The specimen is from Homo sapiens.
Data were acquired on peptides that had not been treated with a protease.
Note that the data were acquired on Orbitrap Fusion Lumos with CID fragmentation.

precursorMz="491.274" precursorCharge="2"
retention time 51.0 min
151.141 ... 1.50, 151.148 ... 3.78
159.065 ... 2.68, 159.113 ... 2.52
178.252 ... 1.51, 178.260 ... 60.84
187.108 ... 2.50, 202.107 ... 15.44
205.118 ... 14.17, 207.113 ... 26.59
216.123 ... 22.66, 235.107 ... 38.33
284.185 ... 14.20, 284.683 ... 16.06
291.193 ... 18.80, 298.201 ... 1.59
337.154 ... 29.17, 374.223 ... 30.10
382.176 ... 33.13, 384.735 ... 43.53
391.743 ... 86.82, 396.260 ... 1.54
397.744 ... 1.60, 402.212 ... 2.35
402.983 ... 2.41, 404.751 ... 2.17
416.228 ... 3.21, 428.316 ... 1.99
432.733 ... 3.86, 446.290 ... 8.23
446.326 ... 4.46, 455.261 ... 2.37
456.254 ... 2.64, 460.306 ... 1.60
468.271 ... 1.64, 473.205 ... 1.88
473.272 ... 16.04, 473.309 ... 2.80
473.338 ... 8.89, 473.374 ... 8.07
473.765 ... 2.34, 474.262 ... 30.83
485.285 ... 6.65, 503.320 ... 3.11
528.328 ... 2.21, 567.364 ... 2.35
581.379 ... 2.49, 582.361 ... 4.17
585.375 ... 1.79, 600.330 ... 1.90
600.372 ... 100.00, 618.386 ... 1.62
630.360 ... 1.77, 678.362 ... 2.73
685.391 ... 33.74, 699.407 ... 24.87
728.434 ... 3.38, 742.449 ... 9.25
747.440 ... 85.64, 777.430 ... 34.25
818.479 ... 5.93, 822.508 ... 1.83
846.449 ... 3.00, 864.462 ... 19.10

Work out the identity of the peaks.
187.108 y2-18
205.118 y2
207.113 a2
235.107 b2
374.223 y7^2
382.176 b3
396.260 int PKAV
432.733 b8^2
503.320 y5
582.361 y6-18
600.372 y6
678.362 b6
747.440 y7
777.430 b7
818.479 y8
846.449 b8-18
864.462 b8

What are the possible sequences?
YAFPKAVSV (confidence 0.99)

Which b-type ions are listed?
b2, b3, b6, b7 and b8.

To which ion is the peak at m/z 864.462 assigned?
Peak m/z 864.462 -> b8: the first 8 residues (YAFPKAVS), charge 1+.

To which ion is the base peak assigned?
The ion at m/z 600.372 is y6, corresponding to the last 6 residues (PKAVSV), charge 1+.

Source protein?
Monocarboxylate transporter 4 (SLC16A3, O15427), residues 36 to 44.